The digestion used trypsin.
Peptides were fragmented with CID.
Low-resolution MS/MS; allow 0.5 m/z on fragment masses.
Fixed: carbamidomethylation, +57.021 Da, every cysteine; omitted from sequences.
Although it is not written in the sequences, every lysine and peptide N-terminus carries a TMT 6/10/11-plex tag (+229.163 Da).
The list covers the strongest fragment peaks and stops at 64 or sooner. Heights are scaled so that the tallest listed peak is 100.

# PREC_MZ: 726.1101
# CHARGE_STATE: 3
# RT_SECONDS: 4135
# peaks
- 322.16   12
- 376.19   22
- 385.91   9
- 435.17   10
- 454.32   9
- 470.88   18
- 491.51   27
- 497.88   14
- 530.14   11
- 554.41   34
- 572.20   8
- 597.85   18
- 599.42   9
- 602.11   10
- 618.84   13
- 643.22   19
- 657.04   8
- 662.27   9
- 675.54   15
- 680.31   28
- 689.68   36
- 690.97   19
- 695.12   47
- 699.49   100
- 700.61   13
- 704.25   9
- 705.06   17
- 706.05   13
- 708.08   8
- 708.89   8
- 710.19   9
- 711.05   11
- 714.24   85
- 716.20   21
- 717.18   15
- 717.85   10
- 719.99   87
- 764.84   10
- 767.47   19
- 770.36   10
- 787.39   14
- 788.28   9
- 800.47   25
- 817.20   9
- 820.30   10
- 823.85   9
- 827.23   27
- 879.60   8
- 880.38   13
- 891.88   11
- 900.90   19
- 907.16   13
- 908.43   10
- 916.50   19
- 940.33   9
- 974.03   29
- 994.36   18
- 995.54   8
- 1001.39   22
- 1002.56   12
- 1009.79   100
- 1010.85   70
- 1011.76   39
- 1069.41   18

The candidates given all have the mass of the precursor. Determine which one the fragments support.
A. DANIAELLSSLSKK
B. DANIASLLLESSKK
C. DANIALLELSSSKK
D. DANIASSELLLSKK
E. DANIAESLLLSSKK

Best fit: C

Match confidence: 99%
Peak annotations: 376.19 [y1] | 454.32 [y4^2] | 470.88 [b7^2] | 497.88 [y5^2] | 530.14 [b3] | 554.41 [y6^2] | 618.84 [y7^2] | 643.22 [b4] | 675.54 [y8^2] | 714.24 [b5] | 719.99 [prec-H2O^3] | 767.47 [y10^2] | 820.30 [y3] | 823.85 [y11^2] | 900.90 [b13^2] | 916.50 [y13^2] | 994.36 [y5] | 995.54 [y5+i] | 1069.41 [b8]